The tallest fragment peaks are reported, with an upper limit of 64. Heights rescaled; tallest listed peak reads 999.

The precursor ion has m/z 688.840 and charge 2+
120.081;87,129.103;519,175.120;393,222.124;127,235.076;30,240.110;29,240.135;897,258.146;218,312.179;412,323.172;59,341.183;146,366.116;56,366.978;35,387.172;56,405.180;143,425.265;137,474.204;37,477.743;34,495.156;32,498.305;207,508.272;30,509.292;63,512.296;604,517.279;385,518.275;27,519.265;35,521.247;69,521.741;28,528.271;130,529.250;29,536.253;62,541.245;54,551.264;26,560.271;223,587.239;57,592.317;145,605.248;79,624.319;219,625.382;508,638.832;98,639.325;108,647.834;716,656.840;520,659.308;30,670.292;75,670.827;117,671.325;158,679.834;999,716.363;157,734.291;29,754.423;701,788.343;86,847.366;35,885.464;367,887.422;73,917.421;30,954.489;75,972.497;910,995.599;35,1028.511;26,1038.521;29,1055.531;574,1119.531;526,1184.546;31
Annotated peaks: 175.120 [y1+ +R] | 312.179 [y2+ +H] | 425.265 [y3+ +I] | 512.296 [y4+ +S] | 625.382 [y5+ +I] | 754.423 [y6+ +E] | 885.464 [y7+ +M] | 972.497 [y8+ +S] | 1119.531 [y9+ +M[Oxidation]] | 560.271 [y9++] | 624.319 [y10++ +K] | 258.146 [b2+ +EK] | 405.180 [b3+ +M[Oxidation]] | 954.489 [y8-H2O+] | 477.743 [y8-H2O++] | 1055.531 [y9-CH4SO+] | 528.271 [y9-CH4SO++] | 551.264 [y9-H2O++] | 592.317 [y10-CH4SO++] | 240.135 [b2-H2O+] | 341.183 [b3-CH4SO+] | 387.172 [b3-H2O+] | 474.204 [b4-H2O+] | 605.248 [b5-H2O+] | 734.291 [b6-H2O+] | 847.366 [b7-H2O+] | 1184.546 [b10-H2O+] | 656.840 [p-CH4SO++] | 679.834 [p-H2O++] | 235.076 [M[Oxidation]S internal] | 366.116 [M[Oxidation]SM internal] | 495.156 [M[Oxidation]SME internal]
Match: EKM[Oxidation]SMEISIHR - near certain
Modifications: oxidation on M3
Formula: C56H97N17O19S2
Calculated mass: 1375.6588 Da
From protein: Serine/threonine-protein kinase PLK1 (PLK1, P53350)
Organism: Homo sapiens
Neutral mass: 1375.665 Da

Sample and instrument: Source organism: Homo sapiens. Digestion of the proteins employed trypsin. Fragmentation by HCD.